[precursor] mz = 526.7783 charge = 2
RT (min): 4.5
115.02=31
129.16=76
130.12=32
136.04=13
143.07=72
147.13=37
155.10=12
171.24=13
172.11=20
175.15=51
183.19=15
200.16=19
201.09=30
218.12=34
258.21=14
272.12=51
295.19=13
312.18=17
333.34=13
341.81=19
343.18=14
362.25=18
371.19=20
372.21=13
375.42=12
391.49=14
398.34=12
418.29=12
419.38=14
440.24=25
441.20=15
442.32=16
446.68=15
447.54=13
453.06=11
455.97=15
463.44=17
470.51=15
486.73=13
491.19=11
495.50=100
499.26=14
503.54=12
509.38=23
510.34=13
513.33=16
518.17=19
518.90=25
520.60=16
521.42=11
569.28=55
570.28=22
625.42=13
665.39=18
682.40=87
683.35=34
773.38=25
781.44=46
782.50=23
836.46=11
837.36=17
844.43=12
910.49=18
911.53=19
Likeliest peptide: AAEVIEQHR
Assignment confidence: secure, 99%
Molecular formula: C44H73N15O15
Theoretical neutral mass: 1051.5411 Da
Cleavages seen: 7 of 8
Protein: Toxin-antitoxin system antitoxin component (ECs_4308, Q8X6S4)
Protein's organism: Escherichia coli
Stretches of unproven order: none
Peak identities: a(2) (115.02), b(2) (143.07), y(1) (175.15), b(3) (272.12), y(2)-NH3 (295.19), y(2) (312.18), y(5)++ (341.81), b(4) (371.19), y(3) (440.24), y(7)++ (455.97), y(4) (569.28), y(4) iso1 (570.28), y(5) (682.40), y(5) iso1 (683.35), y(6) (781.44), y(6) iso1 (782.50), y(7) (910.49)

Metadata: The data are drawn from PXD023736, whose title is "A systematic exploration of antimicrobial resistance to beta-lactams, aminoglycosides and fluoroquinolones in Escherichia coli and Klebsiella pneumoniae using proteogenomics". Organism(s): Escherichia coli. The sample: material: cell pellet; medium: Mueller-Hinton II broth; time: overnight culture. Digestion was done with trypsin. Acquisition details: instrument Orbitrap Fusion Lumos, fragmentation HCD. Low-resolution MS/MS; allow 0.5 m/z on fragment masses.